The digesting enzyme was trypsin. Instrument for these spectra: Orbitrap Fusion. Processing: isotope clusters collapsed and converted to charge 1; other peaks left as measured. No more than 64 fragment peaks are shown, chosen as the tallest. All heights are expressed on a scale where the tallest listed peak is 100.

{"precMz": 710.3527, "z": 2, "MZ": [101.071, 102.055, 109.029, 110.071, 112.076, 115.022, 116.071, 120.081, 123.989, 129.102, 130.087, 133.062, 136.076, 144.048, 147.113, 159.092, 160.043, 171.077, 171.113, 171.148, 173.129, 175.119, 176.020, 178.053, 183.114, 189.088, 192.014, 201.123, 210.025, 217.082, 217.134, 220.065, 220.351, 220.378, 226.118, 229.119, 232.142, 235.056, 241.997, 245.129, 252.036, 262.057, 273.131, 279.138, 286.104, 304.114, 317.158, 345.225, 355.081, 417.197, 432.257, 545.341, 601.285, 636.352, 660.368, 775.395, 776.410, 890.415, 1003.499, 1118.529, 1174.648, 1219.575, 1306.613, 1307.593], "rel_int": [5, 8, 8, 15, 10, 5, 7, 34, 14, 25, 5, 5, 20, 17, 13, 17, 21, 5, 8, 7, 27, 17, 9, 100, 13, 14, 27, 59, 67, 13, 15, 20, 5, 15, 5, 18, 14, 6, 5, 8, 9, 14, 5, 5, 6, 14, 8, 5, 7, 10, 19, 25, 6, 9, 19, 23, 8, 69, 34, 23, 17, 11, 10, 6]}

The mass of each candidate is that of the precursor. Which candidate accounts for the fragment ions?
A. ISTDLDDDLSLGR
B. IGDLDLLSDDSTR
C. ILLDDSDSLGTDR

Answer: A

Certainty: 99%
Labelled peaks: {"y1 +R": 175.119, "y2 +G": 232.142, "y3 +L": 345.225, "y4 +S": 432.257, "y5 +L": 545.341, "y6 +D": 660.368, "y7 +D": 775.395, "y8 +D": 890.415, "y9 +L": 1003.499, "y10 +D": 1118.529, "y11 +T": 1219.575, "y12 +S": 1306.613, "b2 +IS": 201.123, "b4 +TD": 417.197, "y11-H2O++": 601.285, "b2-H2O": 183.114, "a2": 173.129, "int STD-H2O": 286.104, "int STD": 304.114}